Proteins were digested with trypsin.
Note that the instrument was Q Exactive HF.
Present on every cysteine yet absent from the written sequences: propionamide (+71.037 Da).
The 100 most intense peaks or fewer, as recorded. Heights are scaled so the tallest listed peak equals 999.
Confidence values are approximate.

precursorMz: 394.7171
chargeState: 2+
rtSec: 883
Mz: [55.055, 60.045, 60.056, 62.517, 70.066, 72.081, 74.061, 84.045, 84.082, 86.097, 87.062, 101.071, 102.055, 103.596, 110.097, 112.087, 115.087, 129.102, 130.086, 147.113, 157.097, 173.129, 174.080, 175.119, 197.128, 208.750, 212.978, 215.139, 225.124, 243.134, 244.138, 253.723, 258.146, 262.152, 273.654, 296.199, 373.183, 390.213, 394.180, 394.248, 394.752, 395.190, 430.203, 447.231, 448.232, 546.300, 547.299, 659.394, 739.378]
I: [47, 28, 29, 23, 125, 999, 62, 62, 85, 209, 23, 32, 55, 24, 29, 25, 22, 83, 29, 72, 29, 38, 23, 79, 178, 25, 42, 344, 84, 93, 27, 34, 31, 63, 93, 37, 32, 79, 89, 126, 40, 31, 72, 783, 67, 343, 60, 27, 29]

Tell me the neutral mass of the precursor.
Result 787.420 Da; calc: (m/z − 1.00728) × 2.

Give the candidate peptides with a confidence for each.
ELVGQSR [secure, 99%]

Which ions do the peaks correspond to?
{"175.119": "y1", "262.152": "y2", "390.213": "y3", "447.231": "y4", "546.300": "y5", "273.654": "y5(2+)", "243.134": "b2", "373.183": "y3-NH3", "430.203": "y4-NH3", "225.124": "b2-H2O", "102.055": "a1", "215.139": "a2", "129.102": "internal VG-CO", "157.097": "internal VG", "60.045": "immonium S", "72.081": "immonium V", "84.045": "immonium E-H2O", "86.097": "immonium L/I", "101.071": "immonium Q", "112.087": "immonium R-NH3", "244.138": "b2+i", "448.232": "y4+i", "547.299": "y5+i"}